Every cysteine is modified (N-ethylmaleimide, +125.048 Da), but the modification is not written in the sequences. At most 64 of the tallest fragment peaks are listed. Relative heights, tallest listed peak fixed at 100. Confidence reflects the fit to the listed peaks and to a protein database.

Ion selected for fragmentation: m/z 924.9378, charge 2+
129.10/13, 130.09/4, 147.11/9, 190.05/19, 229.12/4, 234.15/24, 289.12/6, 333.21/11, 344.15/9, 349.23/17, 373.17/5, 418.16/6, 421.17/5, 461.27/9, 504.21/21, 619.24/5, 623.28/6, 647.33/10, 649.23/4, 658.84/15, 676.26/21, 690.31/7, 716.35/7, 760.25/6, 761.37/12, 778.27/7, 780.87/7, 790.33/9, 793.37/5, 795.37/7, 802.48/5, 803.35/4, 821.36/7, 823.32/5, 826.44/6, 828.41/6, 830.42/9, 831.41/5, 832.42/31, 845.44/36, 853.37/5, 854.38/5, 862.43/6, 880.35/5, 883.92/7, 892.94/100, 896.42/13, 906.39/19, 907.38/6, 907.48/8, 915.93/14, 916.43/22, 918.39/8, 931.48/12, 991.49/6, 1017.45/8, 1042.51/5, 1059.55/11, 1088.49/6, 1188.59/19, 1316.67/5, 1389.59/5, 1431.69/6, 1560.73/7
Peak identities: 147.11 -> y1 +K, 234.15 -> y2 +S, 333.21 -> y3 +V, 461.27 -> y4 +Q, 647.33 -> y6 +GE, 761.37 -> y7 +N, 832.42 -> y8 +A, 931.48 -> y9 +V, 1059.55 -> y10 +Q, 1188.59 -> y11 +E, 1316.67 -> y12 +K, 658.84 -> y12 2+, 1431.69 -> y13 +D, 716.35 -> y13 2+, 1560.73 -> y14 +E, 780.87 -> y14 2+, 830.42 -> y15 2+ +V, 190.05 -> b1 +(+42.01)-M(+15.99), 289.12 -> b2 +V, 418.16 -> b3 +E, 790.33 -> b6 +DKE, 918.39 -> b7 +Q, 1017.45 -> b8 +V, 1088.49 -> b9 +A, 129.10 -> y1-H2O, 130.09 -> y1-NH3, 1042.51 -> y10-NH3, 892.94 -> precursor-CH4SO 2+, 915.93 -> precursor-H2O 2+, 916.43 -> precursor-NH3 2+, 229.12 -> VE internal, 344.15 -> VED internal, 373.17 -> EDK internal
Assignment: (+42.01)-M(+15.99)VEDKEQVANGEQVSK - 99%
Error: +2.1 ppm
Explained intensity: 62%
Cleavages seen: 14 of 15
Protein match: Aspartate--tRNA ligase, cytoplasmic (AspRS, Q9XYM1)
Species: Drosophila melanogaster
Order not fixed by the main ion series: G11-E12

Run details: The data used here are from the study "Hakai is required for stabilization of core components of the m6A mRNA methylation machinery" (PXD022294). Taxonomy: Drosophila melanogaster. Recorded for this sample: strain: S2R+; material: cells; silac mix: Hakai knockdown (heavy) vs lacZ control knockdown (light), forward. Protease: trypsin. The spectra come from Q Exactive Plus, and fragmentation was by HCD.